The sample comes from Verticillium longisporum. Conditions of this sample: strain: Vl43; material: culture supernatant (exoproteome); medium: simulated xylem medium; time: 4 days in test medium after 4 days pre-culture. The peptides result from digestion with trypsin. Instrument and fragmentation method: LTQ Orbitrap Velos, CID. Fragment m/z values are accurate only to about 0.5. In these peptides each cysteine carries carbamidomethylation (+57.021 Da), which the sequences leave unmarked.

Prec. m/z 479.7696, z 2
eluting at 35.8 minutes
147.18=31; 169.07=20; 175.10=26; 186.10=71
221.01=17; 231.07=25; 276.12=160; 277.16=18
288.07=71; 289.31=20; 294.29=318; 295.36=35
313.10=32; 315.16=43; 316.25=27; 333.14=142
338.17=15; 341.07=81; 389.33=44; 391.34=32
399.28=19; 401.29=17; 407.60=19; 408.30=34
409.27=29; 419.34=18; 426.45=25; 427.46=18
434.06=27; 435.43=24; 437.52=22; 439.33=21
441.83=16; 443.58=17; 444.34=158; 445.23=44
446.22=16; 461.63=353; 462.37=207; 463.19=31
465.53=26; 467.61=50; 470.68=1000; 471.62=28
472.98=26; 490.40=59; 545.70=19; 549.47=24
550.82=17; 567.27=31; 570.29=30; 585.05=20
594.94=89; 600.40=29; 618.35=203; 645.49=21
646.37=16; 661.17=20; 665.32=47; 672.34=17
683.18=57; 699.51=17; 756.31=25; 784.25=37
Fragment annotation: 470.68 = prec-H2O²⁺; 618.35 = y5; 276.12 = y2; 341.07 = b3; 490.40 = y4; 683.18 = b6; 665.32 = b6-H2O; 389.33 = y3; 784.25 = b7; 313.10 = a3; 570.29 = b5; 600.40 = y5-H2O; 175.10 = y1
Assignment: (fo)-VNVQTLTR
Probability correct: 0.90
PTMs: formylation on the N-terminus
Chemical formula: C40H71N13O14
Theoretical neutral mass: 957.5243 Da
Precursor mass error: +0.3 ppm
Explained intensity: 42%
Measured neutral mass: 957.525 Da
Order taken from the database: V1-V3